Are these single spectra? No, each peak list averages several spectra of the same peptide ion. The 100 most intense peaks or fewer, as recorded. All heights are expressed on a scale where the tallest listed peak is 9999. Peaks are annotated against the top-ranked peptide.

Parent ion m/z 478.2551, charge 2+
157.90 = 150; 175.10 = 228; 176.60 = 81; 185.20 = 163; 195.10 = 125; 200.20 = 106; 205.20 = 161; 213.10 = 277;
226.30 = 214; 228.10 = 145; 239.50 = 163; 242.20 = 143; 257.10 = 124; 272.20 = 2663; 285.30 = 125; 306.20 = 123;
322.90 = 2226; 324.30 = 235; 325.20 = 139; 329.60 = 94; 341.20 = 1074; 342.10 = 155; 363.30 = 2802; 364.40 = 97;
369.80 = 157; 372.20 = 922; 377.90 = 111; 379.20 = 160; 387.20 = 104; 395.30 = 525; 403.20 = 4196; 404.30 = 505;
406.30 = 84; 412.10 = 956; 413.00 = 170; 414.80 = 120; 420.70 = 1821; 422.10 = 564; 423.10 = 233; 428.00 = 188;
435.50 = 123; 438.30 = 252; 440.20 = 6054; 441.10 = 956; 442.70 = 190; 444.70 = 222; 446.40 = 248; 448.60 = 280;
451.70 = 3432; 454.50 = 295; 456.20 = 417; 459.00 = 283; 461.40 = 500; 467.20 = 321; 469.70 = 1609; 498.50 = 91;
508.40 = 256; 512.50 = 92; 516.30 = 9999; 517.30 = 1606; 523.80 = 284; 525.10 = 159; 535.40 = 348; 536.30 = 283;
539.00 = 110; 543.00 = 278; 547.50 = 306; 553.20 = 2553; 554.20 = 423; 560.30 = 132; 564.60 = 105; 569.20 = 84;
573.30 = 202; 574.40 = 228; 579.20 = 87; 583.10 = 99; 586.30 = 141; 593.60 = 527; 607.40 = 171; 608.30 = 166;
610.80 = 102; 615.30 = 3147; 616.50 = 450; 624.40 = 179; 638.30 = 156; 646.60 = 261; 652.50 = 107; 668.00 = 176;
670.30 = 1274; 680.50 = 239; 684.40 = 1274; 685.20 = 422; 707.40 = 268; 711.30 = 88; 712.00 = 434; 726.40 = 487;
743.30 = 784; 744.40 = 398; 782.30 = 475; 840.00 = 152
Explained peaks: y1 175.10; b2 213.10; y2 272.20; b3 341.20; y6^2 372.20; y3 403.20; y3 M+1 404.30; y7^2 420.70; b4-18 422.10; b4 440.20; b4 M+1 441.10; y4 516.30; y4 M+1 517.30; b5-18 535.40; b5 553.20; b5 M+1 554.20; y5 615.30; b6 684.40; y6-17 726.40; y6 743.30; y6 M+1 744.40
Suggested sequence: DPQVIMPR (almost certain, 99%)
Chemical formula: C41H70N12O12S; Monoisotopic mass: 954.4957 Da; Matched intensity: 60%; Backbone bonds with an ion: 7 of 7; Source protein: Inner membrane transport protein YbaT (ybaT, P77400); Protein positions: 221-228; Species: Escherichia coli; Order not shown by the fragments: none

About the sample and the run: Sample from Escherichia coli. Fragmentation: CID. MS2 resolution: low (0.5 m/z tolerance).